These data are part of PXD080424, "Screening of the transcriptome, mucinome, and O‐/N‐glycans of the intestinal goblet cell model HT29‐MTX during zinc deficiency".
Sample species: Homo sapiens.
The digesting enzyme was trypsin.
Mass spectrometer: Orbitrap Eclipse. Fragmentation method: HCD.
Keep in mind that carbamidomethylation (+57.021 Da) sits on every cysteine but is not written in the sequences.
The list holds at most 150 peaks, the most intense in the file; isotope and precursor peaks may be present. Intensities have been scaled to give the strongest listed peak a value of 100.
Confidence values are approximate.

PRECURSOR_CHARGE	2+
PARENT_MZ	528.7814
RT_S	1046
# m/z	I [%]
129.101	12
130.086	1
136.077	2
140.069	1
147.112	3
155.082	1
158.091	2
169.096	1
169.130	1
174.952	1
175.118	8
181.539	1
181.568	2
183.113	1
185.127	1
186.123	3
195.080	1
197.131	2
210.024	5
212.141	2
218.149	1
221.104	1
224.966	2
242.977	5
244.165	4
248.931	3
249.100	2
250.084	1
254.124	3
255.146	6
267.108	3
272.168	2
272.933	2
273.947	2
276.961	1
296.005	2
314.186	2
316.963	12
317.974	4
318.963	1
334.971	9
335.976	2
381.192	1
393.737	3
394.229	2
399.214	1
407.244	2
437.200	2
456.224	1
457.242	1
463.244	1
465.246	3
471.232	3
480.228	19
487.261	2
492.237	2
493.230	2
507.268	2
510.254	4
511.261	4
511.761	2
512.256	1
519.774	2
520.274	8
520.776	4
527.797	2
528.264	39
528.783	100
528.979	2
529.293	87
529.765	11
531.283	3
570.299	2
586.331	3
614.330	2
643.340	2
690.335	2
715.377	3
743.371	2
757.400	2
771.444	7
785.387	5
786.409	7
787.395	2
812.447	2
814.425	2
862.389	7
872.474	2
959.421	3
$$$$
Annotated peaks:
m/z 175.118: y1
m/z 272.168: y2
m/z 487.261: y4
m/z 586.331: y5
m/z 715.377: y6
m/z 786.409: y7
m/z 471.232: b4
m/z 570.299: b5
m/z 785.387: b7
m/z 158.091: y1-NH3
m/z 255.146: y2-NH3
m/z 463.244: y8-NH3++
m/z 254.124: b2-NH3
m/z 519.774: parent-H2O++
m/z 528.783: parent++
Peptide: NRAEVSQPR [secure]
Precursor mass error: +1.0 ppm
Explained intensity: 30%
Source protein: Ubiquitin-like modifier-activating enzyme 1 (UBA1, P22314)
Protein positions: 126-134
Measured neutral mass: 1055.548 Da
Order not shown by the fragments: N1-R2, S6-Q7